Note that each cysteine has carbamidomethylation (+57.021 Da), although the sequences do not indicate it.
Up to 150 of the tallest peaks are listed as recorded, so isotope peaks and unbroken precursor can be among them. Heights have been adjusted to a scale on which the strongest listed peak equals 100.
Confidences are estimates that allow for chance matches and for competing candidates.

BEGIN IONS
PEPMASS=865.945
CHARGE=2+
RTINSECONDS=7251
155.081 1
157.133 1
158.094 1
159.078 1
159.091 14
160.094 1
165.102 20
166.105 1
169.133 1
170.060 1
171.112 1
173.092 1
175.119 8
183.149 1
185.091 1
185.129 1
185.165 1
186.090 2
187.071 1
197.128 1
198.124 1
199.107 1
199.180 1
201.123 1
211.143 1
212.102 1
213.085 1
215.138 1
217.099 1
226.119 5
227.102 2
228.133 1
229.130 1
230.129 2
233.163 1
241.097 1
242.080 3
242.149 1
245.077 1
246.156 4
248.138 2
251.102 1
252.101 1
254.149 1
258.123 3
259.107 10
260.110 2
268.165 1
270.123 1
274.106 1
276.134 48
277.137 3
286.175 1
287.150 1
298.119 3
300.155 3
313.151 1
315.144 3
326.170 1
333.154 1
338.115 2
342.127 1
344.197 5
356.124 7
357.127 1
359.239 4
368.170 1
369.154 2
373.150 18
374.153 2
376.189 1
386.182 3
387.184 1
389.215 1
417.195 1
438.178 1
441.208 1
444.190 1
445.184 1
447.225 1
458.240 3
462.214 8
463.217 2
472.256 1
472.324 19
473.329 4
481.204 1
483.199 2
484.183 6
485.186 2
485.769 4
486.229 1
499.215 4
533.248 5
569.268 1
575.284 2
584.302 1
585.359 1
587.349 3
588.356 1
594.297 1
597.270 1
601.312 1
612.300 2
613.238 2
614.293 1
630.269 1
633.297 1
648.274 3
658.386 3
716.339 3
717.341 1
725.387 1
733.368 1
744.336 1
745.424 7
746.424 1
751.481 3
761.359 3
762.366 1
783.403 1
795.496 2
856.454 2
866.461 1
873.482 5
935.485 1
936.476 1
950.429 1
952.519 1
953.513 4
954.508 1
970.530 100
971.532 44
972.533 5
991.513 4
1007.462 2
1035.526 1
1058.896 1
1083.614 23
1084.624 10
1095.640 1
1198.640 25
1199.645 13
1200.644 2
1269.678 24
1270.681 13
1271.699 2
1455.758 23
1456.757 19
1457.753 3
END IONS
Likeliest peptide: FQWADLPQSADLLAR
ID confidence: high, 99%
Modified residues: none | Formula: C79H119N21O23 | Monoisotopic mass: 1729.8788 Da | Bonds covered: 13 of 14 | Species: Ruegeria pomeroyi | Observed mass: 1729.875 Da
Fragment ions:
- 157.133: internal LA-CO
- 158.094: y1-NH3
- 159.078: internal SA
- 159.091: W immonium
- 160.094: W immonium 13C
- 175.119: y1
- 183.149: internal LP-CO
- 185.129: internal LA
- 187.071: internal AD
- 198.124: internal PQ-CO
- 211.143: internal LP
- 226.119: internal PQ
- 229.130: y2-NH3
- 246.156: y2
- 248.138: a2
- 258.123: b2-H2O
- 259.107: b2-NH3
- 260.110: b2-NH3 13C
- 276.134: b2
- 277.137: b2 13C
- 287.150: internal QW-CO
- 300.155: internal ADL
- 313.151: internal PQS
- 315.144: internal QW
- 326.170: internal DLP
- 359.239: y3
- 373.150: internal WAD
- 374.153: internal WAD 13C
- 386.182: internal QWA
- 387.184: internal SADL
- 445.184: b3-NH3
- 462.214: b3
- 463.217: b3 13C
- 472.324: y4
- 473.329: y4 13C
- 485.769: y9++
- 499.215: internal PQSAD
- 533.248: b4
- 587.349: y5
- 588.356: y5 13C
- 612.300: internal PQSADL
- 630.269: b5-H2O
- 648.274: b5
- 658.386: y6
- 733.368: a6
- 744.336: b6-NH3
- 745.424: y7
- 746.424: y7 13C
- 761.359: b6
- 762.366: b6 13C
- 783.403: y14-H2O++
- 856.454: y8-NH3
- 873.482: y8
- 952.519: y9-H2O
- 970.530: y9
- 971.532: y9 13C
- 972.533: y9 13C2
- 1083.614: y10
- 1084.624: y10 13C
- 1198.640: y11
- 1199.645: y11 13C
- 1200.644: y11 13C2
- 1269.678: y12
- 1270.681: y12 13C
- 1455.758: y13
- 1456.757: y13 13C
- 1457.753: y13 13C2

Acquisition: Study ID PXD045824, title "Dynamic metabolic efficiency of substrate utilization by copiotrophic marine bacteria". The study covers Alteromonas macleodii and Ruegeria pomeroyi DSS-3. Recorded for this sample: strain: DSS-3; material: cells; medium: acetate. The proteins had been digested by trypsin. Source instrument: Orbitrap Fusion.